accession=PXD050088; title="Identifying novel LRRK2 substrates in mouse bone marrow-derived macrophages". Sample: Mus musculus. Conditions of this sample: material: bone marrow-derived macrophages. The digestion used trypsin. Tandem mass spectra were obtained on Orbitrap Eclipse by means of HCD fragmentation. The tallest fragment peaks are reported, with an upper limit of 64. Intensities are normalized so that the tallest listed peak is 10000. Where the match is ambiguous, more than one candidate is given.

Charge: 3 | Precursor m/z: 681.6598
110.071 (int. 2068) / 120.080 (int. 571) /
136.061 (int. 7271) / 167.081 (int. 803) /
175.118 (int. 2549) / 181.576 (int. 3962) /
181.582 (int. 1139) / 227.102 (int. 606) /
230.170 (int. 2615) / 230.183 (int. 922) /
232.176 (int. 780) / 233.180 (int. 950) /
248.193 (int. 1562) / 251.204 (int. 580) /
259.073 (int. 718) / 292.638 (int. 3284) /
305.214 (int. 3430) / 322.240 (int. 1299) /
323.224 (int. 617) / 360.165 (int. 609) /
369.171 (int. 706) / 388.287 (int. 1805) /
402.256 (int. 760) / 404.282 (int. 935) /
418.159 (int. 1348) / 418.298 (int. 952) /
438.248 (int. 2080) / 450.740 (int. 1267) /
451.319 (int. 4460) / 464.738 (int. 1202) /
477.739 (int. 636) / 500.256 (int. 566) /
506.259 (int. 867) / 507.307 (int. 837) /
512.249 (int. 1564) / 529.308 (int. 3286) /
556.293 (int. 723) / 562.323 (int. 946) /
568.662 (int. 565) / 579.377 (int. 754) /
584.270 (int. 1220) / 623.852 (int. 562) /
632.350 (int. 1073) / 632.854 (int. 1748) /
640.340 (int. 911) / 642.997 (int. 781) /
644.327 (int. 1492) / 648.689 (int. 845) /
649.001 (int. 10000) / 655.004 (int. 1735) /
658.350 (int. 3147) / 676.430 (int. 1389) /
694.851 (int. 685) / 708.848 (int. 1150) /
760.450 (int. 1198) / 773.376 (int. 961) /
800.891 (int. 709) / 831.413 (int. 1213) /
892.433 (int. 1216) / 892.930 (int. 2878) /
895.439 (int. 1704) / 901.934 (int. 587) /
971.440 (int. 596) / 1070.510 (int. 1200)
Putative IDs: {"(+304.21)-LERGDVS(+79.97)EDEPSLGR": 0.99}
PTMs: a TMTpro tag on the N-terminus and phosphorylation on S7
Chemical formula: C75[13C]7H137N22[15N]2O34P
Theoretical neutral mass: 2041.9642 Da
Mass error: -3.3 ppm
Share of listed intensity explained: 32%
Backbone bonds with an ion: 6 of 14
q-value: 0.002
Protein: mRNA cap guanine-N(7) methyltransferase (Rnmt, Q9D0L8)
Protein positions: 94-108
Taxon: Mus musculus
Precursor neutral mass: 2041.958 Da
Order taken from the database: E2-D5, V6-E8, P11-G14
Peaks accounted for:
110.071 (int. 2068) "unknown" / 120.080 (int. 571) "unknown" /
136.061 (int. 7271) "unknown" / 167.081 (int. 803) "unknown" /
175.118 (int. 2549) "y1" / 181.576 (int. 3962) "unknown" /
181.582 (int. 1139) "unknown" / 227.102 (int. 606) "unknown" /
230.170 (int. 2615) "unknown" / 230.183 (int. 922) "unknown" /
232.176 (int. 780) "unknown" / 233.180 (int. 950) "unknown" /
248.193 (int. 1562) "unknown" / 251.204 (int. 580) "unknown" /
259.073 (int. 718) "unknown" / 292.638 (int. 3284) "unknown" /
305.214 (int. 3430) "whole tag" / 322.240 (int. 1299) "unknown" /
323.224 (int. 617) "unknown" / 360.165 (int. 609) "unknown" /
369.171 (int. 706) "unknown" / 388.287 (int. 1805) "unknown" /
402.256 (int. 760) "unknown" / 404.282 (int. 935) "unknown" /
418.159 (int. 1348) "unknown" / 418.298 (int. 952) "b1" /
438.248 (int. 2080) "b5^2" / 450.740 (int. 1267) "unknown" /
451.319 (int. 4460) "unknown" / 464.738 (int. 1202) "unknown" /
477.739 (int. 636) "unknown" / 500.256 (int. 566) "unknown" /
506.259 (int. 867) "unknown" / 507.307 (int. 837) "unknown" /
512.249 (int. 1564) "unknown" / 529.308 (int. 3286) "y5" /
556.293 (int. 723) "unknown" / 562.323 (int. 946) "unknown" /
568.662 (int. 565) "unknown" / 579.377 (int. 754) "unknown" /
584.270 (int. 1220) "unknown" / 623.852 (int. 562) "unknown" /
632.350 (int. 1073) "unknown" / 632.854 (int. 1748) "unknown" /
640.340 (int. 911) "y6-H2O" / 642.997 (int. 781) "unknown" /
644.327 (int. 1492) "b9-H3PO4^2" / 648.689 (int. 845) "unknown" /
649.001 (int. 10000) "prec-H3PO4^3" / 655.004 (int. 1735) "unknown" /
658.350 (int. 3147) "y6" / 676.430 (int. 1389) "unknown" /
694.851 (int. 685) "unknown" / 708.848 (int. 1150) "b10-H3PO4^2" /
760.450 (int. 1198) "unknown" / 773.376 (int. 961) "y7" /
800.891 (int. 709) "b12-H3PO4^2" / 831.413 (int. 1213) "unknown" /
892.433 (int. 1216) "unknown" / 892.930 (int. 2878) "unknown" /
895.439 (int. 1704) "unknown" / 901.934 (int. 587) "unknown" /
971.440 (int. 596) "y9-H3PO4" / 1070.510 (int. 1200) "y10-H3PO4"